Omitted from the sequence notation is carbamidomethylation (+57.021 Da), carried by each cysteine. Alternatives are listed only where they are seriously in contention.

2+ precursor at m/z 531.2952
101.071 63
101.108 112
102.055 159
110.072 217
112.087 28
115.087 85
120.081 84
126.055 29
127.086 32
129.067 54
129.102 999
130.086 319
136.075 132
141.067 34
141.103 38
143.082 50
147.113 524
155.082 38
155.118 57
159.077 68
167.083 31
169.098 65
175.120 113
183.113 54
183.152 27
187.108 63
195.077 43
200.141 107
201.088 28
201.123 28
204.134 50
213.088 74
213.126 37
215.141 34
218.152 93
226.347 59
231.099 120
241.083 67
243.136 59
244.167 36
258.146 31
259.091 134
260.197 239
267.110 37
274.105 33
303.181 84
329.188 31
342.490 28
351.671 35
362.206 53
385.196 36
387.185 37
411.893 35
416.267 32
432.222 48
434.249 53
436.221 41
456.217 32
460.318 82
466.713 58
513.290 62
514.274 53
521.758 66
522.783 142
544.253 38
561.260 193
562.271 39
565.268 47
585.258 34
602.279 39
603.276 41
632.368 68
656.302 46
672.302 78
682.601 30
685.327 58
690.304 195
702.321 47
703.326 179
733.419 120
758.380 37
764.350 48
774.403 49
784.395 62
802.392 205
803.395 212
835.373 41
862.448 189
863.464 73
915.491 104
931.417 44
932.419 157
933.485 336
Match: KAETGDTVLK
Posterior probability: 0.99
Alternative assignments: nothing close
Mods: none | Elemental formula: C45H80N12O17 | Calculated monoisotopic mass: 1060.5764 Da | Matched intensity: 52% | Bonds covered: 8 of 9 | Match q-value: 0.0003 | Measured neutral mass: 1060.576 Da
Peak labels:
129.102	y1-H2O
147.113	y1
933.485	y9
130.086	y1-NH3
260.197	y2
803.395	b8 13C
802.392	b8
862.448	y8
703.326	b7
102.055	immonium E
522.783	precursor-NH3²⁺
733.419	y7
101.108	a1
200.141	b2
915.491	b9
460.318	y4
632.368	y6
784.395	b8-H2O
685.327	b7-H2O
183.113	b2-NH3
774.403	a8
602.279	b6
585.258	b6-NH3
274.105	TGD internal
329.188	b3

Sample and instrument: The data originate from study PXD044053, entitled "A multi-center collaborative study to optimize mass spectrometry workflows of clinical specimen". This one is from Homo sapiens. Cleaved with trypsin. Fragmented using HCD.